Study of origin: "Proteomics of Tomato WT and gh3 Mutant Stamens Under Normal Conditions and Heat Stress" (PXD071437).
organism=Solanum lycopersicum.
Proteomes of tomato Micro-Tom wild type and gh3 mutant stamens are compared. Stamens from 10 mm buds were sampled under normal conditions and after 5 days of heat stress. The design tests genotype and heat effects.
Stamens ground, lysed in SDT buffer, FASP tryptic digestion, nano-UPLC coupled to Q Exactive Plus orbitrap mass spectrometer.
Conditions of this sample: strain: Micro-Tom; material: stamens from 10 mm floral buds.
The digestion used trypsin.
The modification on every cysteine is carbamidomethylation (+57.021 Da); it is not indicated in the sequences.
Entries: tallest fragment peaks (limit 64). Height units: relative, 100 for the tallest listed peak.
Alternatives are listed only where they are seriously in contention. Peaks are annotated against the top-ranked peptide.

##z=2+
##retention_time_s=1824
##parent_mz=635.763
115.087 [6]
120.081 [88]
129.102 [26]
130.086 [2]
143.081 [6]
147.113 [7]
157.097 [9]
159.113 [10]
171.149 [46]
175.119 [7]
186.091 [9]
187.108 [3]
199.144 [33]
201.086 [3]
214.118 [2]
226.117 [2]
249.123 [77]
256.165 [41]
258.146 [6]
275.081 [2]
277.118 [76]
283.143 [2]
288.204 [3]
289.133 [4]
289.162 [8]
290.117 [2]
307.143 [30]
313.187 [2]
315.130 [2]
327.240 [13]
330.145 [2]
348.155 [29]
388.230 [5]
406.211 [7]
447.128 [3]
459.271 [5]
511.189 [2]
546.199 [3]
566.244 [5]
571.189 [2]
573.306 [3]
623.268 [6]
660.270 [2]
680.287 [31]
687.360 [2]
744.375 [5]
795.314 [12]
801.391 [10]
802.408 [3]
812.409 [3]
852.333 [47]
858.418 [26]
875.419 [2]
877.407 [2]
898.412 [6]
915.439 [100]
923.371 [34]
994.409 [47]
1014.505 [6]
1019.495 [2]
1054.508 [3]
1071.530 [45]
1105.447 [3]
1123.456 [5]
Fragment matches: y1 +K 147.113, y2 +C 307.143, y3 +V 406.211, y4 +C 566.244, y5 +G 623.268, y6 +G 680.287, y7 +D 795.314, y8 +G 852.333, y9 +A 923.371, y10 +A 994.409, y11 +E 1123.456, b2 +FE 277.118, b3 +A 348.155, y1-H2O 129.102, y1-NH3 130.086, y2-H2O 289.133, y2-NH3 290.117, y11-H2O 1105.447, b3-H2O 330.145, a2 249.123, internal AA-CO 115.087, internal AA 143.081, internal EA 201.086, internal GGC 275.081, internal AAGD 315.130, imm(F) 120.081
Possible identities: {"FEAAGDGGCVCK": "secure, 99%"}
Chemical formula: C51H79N15O19S2
Calculated mass: 1269.5118 Da
Backbone bonds with an ion: 11 of 11
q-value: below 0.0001
Precursor neutral mass: 1269.511 Da